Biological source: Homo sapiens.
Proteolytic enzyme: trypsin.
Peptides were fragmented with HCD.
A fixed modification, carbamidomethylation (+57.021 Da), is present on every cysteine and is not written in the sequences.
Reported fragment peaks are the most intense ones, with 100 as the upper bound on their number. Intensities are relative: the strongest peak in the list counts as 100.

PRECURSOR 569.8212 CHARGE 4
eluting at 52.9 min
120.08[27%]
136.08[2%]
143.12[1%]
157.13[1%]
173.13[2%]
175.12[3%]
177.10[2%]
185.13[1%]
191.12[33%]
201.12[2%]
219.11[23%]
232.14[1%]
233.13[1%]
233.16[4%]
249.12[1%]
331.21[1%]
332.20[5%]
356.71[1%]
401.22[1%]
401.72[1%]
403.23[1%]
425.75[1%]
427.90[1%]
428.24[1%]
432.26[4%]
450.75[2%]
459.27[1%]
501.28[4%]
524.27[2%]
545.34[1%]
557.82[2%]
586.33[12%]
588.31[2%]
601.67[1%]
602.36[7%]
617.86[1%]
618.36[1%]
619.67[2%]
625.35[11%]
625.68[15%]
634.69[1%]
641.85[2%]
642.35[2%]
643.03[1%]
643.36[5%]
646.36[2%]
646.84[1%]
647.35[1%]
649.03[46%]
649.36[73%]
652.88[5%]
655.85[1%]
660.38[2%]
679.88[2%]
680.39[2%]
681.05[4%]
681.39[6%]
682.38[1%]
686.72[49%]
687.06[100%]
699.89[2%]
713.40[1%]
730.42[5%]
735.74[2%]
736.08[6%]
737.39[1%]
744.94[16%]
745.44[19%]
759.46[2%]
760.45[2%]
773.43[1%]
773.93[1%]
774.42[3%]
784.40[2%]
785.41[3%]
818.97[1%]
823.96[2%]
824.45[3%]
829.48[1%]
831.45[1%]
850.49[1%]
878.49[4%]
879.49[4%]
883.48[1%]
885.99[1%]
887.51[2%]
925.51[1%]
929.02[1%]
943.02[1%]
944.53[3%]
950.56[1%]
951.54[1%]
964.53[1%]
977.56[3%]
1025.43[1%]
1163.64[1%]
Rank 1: AFIAARTFVQGLTVGREVANR
Match confidence: 99%
Modified residues: none | Calculated mass: 2275.2549 Da | Precursor error: +0.3 ppm | Bond coverage: 17 of 20 | From protein: Glypican-6 (GPC6, Q9Y625) | Species: Homo sapiens | Measured neutral mass: 2275.256 Da
Fragment assignments: Imm-F (120.08); int. IA-CO (157.13); int. TV-CO (173.13); y(1) (175.12); int. IA (185.13); a(2) (191.12); int. TV (201.12); b(2) (219.11); int. TF (249.12); b(3) (332.20); y(7)++ (401.22); y(7)++ isotope (401.72); b(4) (403.23); y(8)++ (450.75); y(4) (459.27); y(9)++ (501.28); y(10)++ (557.82); y(11)++ (586.33); y(5) (588.31); y(16)+++ (601.67); y(17)+++ (625.35); y(17)+++ isotope (625.68); y(12)-NH3++ (641.85); y(18)+++ (649.03); y(18)+++ isotope (649.36); b(13)-H2O++ (679.88); b(13)-H2O++ isotope (680.39); y(19)+++ (686.72); y(19)+++ isotope (687.06); y(13)++ (699.89); y(20)+++ (735.74); y(20)+++ isotope (736.08); y(14)++ (773.43); y(14)++ isotope (773.93); y(7)-NH3 (784.40); y(15)++ (823.96); y(15)++ isotope (824.45); a(8) (850.49); b(8) (878.49); b(8) isotope (879.49); y(8)-NH3 (883.48); y(18)-NH3++ (964.53); b(9) (977.56)